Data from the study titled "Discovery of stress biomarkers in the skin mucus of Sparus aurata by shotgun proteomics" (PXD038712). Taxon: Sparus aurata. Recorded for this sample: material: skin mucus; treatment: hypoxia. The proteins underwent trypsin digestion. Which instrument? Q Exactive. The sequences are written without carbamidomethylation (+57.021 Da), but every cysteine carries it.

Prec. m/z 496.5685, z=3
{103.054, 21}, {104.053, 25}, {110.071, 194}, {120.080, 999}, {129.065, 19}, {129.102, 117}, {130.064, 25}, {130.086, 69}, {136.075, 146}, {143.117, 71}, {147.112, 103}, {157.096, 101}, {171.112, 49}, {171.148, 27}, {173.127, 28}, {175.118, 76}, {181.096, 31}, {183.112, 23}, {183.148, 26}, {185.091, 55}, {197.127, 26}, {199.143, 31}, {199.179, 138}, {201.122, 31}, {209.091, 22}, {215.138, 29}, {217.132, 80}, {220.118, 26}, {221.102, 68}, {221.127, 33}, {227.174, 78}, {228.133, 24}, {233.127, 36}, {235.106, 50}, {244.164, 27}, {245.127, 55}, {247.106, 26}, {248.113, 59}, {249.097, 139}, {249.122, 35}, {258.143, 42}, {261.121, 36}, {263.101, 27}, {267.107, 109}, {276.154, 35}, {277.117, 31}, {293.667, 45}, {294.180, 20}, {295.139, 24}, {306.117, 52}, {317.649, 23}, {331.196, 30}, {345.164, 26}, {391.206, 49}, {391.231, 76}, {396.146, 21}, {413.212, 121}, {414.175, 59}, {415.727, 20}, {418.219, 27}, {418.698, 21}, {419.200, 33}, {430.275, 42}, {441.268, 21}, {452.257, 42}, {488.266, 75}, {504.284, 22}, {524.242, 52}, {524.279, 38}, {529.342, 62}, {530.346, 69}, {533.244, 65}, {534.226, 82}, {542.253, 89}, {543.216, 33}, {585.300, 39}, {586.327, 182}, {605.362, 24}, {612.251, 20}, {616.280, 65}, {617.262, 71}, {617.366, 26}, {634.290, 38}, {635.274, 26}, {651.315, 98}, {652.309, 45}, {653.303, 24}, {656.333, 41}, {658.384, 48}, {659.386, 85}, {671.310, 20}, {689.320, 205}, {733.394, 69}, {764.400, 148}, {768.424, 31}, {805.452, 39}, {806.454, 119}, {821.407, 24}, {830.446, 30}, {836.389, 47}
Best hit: QHGLDTFFEHEK
Assignment confidence: high
Alternative assignments: none found
PTMs: none | Formula: C67H94N18O21 | Precursor error: -0.3 ppm | Explained intensity: 49% | Backbone bonds with an ion: 6 of 11 | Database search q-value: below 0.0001 | From protein: 5'-nucleotidase, cytosolic IB b (LOC115574610, A0A671Y2P5) | Position in protein: 256-267 | Species: Sparus aurata | Measured neutral mass: 1486.684 Da | Residues whose order the peaks leave open: Q1-T6
Peak assignments:
imm. H 110.071
imm. F 120.080
y1-H2O+ 129.102
y1-NH3+ 130.086
internal GL-CO 143.117
y1+ 147.112
internal GL 171.112
internal TF-CO 221.127
b2-H2O+ 248.113
b2-NH3+ 249.097
internal TF 249.122
y2-H2O+ 258.143
internal EH 267.107
y2+ 276.154
internal FE 277.117
b3-NH3+ 306.117
b6-H2O++ 317.649
y5++ 345.164
internal EHE 396.146
y3+ 413.212
internal FEH 414.175
b4-H2O+ 418.219
y6++ 418.698
b4-NH3+ 419.200
y4-H2O+ 524.242
b5-H2O+ 533.244
b5-NH3+ 534.226
y4+ 542.253
internal FEHE 543.216
b6-H2O+ 634.290
b6-NH3+ 635.274
y5-H2O+ 671.310
y5+ 689.320
y6+ 836.389
Likely also present: SPFEVVVGR, 2+, precursor 495.27. Ions: y1+ 175.118, b2+ 185.091, y4+ 430.275, y5+ 529.342, y6+ 658.384, y7+ 805.452